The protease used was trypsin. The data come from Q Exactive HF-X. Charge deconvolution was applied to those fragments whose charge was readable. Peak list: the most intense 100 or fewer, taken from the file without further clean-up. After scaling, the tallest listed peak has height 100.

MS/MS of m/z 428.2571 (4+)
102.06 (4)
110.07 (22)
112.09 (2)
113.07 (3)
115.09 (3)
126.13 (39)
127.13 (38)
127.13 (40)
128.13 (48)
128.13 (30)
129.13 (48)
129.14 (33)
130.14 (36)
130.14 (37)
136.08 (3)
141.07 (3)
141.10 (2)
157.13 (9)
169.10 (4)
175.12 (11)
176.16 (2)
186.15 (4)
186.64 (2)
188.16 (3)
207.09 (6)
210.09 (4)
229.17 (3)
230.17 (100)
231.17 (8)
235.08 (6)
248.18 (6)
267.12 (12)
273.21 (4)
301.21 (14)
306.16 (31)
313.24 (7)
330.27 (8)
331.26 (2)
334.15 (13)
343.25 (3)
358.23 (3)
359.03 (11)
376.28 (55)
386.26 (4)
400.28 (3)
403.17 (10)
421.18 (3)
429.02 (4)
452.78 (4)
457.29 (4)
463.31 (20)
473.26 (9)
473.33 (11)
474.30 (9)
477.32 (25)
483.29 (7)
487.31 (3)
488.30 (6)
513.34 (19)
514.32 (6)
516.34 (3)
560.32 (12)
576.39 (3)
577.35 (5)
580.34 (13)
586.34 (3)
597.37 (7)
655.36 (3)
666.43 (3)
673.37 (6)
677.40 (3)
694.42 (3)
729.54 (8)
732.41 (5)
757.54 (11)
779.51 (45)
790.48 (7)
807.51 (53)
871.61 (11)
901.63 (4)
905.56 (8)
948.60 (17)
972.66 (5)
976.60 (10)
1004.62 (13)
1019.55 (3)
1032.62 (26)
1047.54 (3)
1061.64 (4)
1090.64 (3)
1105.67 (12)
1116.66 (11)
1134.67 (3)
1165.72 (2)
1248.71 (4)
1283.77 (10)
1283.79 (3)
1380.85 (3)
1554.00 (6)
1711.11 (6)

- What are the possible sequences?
  1) (tmt)-NRPPLPAGTNSK(tmt) - secure

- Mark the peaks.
  376.28: y1; 463.31: y2; 577.35: y3; 597.37: b3; 694.42: b4; 807.51: b5; 452.78: b6 2+; 488.30: b7 2+; 1032.62: b8; 560.32: y3-NH3; 483.29: b2-NH3; 580.34: b3-NH3; 677.40: b4-NH3; 790.48: b5-NH3; 666.43: a4; 779.51: a5; 1004.62: a8; 112.09: R-NH3 immonium; 230.17: cleaved tag; 126.13: reporter ion; 127.13: reporter ion; 127.13: reporter ion; 128.13: reporter ion; 128.13: reporter ion; 129.13: reporter ion; 129.14: reporter ion; 130.14: reporter ion; 130.14: reporter ion; 231.17: cleaved tag iso1